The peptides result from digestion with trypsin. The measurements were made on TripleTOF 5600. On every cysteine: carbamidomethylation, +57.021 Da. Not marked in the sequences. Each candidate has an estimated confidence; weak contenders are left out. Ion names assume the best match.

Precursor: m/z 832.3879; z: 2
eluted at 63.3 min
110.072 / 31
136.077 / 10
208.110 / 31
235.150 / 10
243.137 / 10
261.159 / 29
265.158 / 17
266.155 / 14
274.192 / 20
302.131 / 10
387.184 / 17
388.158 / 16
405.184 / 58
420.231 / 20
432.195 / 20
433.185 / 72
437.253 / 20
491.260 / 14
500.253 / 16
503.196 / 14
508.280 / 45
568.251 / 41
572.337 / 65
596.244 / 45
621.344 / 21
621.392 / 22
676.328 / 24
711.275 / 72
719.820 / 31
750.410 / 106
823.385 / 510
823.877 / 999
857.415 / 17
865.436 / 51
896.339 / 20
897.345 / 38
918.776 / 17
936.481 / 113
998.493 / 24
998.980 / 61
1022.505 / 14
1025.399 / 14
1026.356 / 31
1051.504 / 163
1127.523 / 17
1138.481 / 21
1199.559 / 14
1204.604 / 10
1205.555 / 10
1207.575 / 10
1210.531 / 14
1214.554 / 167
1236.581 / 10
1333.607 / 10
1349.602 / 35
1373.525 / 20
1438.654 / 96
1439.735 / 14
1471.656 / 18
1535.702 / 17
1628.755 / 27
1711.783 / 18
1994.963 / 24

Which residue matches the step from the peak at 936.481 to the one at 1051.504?
The gap comes to 115.023. The residue that fits is aspartate (D), residue mass 115.027.

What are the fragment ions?
274.19 → y2 +VR
437.25 → y3 +Y
508.28 → y4 +A
750.41 → y6 +EI
865.44 → y7 +D
936.48 → y8 +A
1051.50 → y9 +D
1214.55 → y10 +Y
676.33 → y11++ +H
1438.65 → y12 +S
719.82 → y12++
1535.70 → y13 +P
420.23 → y3-NH3
491.26 → y4-NH3
1333.61 → y11-H2O
208.11 → b2-H2O
432.20 → b4-H2O
433.19 → b4-NH3
596.24 → b5-NH3
711.28 → b6-NH3
896.34 → b8-H2O
897.35 → b8-NH3
1025.40 → b9-H2O
1026.36 → b9-NH3
1138.48 → b10-H2O
1471.66 → b13-H2O
823.39 → precursor-H2O++
823.88 → precursor-NH3++
388.16 → int(SHY)
110.07 → immonium H
136.08 → immonium Y

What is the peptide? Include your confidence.
QPSHYDADEIAYVR [confident]

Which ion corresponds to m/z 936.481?
The peak at m/z 936.481 is assigned to y8, which represents the last 8 residues (ADEIAYVR), charge 1+.